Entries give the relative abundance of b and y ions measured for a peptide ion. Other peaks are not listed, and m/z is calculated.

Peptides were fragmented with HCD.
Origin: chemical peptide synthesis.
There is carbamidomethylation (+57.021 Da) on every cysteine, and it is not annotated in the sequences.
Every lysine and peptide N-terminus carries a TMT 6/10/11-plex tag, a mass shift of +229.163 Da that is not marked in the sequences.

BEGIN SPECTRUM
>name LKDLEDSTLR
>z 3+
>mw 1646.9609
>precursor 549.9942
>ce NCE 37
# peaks
175.12 ... 61 y1
288.20 ... 5 y2
343.25 ... 9 b1
350.76 ... 7 b2^2+
389.25 ... 3 y3
408.27 ... 100 b3^2+
464.82 ... 12 b4^2+
476.28 ... 68 y4
529.34 ... 23 b5^2+
586.85 ... 87 b6^2+
591.31 ... 16 y5
630.37 ... 31 b7^2+
653.36 ... 15 y9^2+
680.89 ... 25 b8^2+
720.35 ... 8 y6
737.43 ... 19 b9^2+
833.44 ... 38 y7
948.46 ... 8 y8
1172.69 ... 1 b6
END SPECTRUM

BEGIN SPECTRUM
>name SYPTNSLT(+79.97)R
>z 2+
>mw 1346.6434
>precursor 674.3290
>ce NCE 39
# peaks
175.12 ... 100 y1
317.20 ... 93 b1
480.27 ... 98 b2
577.32 ... 6 b3
678.37 ... 29 b4
792.41 ... 43 b5
879.44 ... 38 b6
992.53 ... 10 b7
END SPECTRUM

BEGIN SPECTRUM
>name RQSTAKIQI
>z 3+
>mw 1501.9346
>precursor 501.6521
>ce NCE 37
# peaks
132.10 ... 24 y1
193.64 ... 24 b1^2+
257.67 ... 14 b2^2+
260.16 ... 29 y2
301.18 ... 10 b3^2+
351.71 ... 14 b4^2+
386.27 ... 24 b1
387.23 ... 10 b5^2+
495.31 ... 5 y7^2+
565.86 ... 100 b6^2+
622.40 ... 52 b7^2+
686.43 ... 19 b8^2+
702.41 ... 5 b4
730.50 ... 14 y4
773.45 ... 19 b5
801.54 ... 10 y5
902.59 ... 10 y6
989.62 ... 5 y7
END SPECTRUM

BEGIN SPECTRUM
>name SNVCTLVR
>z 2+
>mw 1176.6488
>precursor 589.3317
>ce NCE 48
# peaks
175.12 ... 100 y1
274.19 ... 10 y2
317.20 ... 20 b1
387.27 ... 10 y3
431.25 ... 89 b2
488.32 ... 8 y4
530.31 ... 45 b3
648.35 ... 7 y5
690.34 ... 33 b4
791.39 ... 18 b5
861.46 ... 4 y7
904.48 ... 4 b6
END SPECTRUM